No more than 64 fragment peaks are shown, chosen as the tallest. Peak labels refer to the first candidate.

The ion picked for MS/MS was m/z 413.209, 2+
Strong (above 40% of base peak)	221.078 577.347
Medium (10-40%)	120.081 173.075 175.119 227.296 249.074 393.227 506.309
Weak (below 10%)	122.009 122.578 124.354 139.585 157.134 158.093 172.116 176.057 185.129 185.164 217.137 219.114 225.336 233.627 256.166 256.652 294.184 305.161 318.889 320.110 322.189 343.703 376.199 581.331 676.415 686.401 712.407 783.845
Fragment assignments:
| m/z | ion |
|---|---|
| 120.081 | immonium F |
| 122.009 | a1 |
| 157.134 | internal AL-CO |
| 158.093 | y1-NH3 |
| 175.119 | y1 |
| 185.129 | internal AL |
| 219.114 | internal AF |
| 221.078 | a2 |
| 249.074 | b2 |
| 256.166 | internal ALA |
| 305.161 | y2-NH3 |
| 320.110 | b3 |
| 322.189 | y2 |
| 376.199 | y3-NH3 |
| 393.227 | y3 |
| 506.309 | y4 |
| 577.347 | y5 |
| 676.415 | y6 |
ID: C[Methylthio]VALAFR (moderate, 75%) or C[Methylthio]VAIAFR (very low, 20%)
Leucine and isoleucine cannot be told apart here.
Measured neutral mass: 824.403 Da

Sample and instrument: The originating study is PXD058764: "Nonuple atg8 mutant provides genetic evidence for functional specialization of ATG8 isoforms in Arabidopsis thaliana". Sample origin: Arabidopsis thaliana. Conditions of this sample: strain: Col-0; material: seedlings, 7-day-old; extract: streptavidin pull-down of biotinylated proteins, on-bead trypsin digest. Cleavage enzyme: trypsin. MS2 spectra: HCD, acquired on Orbitrap Exploris 480.